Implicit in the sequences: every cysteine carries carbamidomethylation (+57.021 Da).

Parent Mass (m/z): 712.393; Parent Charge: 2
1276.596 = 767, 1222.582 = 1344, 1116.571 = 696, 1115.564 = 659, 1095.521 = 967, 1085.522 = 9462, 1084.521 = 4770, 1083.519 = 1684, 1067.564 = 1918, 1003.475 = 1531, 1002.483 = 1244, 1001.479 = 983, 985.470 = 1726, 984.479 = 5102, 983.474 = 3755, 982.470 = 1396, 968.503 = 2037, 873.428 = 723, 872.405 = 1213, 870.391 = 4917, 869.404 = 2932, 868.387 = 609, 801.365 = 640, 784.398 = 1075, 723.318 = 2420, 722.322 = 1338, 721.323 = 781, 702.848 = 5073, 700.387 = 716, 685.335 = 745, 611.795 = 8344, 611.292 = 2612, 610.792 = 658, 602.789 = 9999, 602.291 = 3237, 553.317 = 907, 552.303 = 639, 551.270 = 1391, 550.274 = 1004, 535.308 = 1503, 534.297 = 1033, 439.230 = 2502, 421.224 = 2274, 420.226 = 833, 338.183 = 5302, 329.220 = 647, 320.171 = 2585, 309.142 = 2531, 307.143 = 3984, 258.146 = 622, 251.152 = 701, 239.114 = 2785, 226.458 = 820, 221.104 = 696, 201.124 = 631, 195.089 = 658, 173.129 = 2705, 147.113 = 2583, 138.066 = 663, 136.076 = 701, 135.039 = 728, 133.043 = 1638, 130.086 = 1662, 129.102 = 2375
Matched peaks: 147.113 -> y1; 968.503 -> y8; 1067.564 -> y9; 534.297 -> y9 2+; 258.146 -> b3; 129.102 -> y1-H2O; 130.086 -> y1-NH3
Peptide matches: {"LGSVVVEVEHLDK": "90%"}
Bond coverage: 4 of 12 | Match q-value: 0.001 | Observed mass: 1422.771 Da | Residues whose order the peaks leave open: L1-S3, V6-D12

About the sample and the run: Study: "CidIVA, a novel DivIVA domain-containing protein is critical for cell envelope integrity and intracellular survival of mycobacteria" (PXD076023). Recorded for this sample: organism: Mycobacterium smegmatis; material: cell lysate immunoprecipitate; treatment: anti-FLAG pull-down; time: 12 h growth. Protease used: trypsin. The instrument was orbitrap, and the fragmentation method was HCD.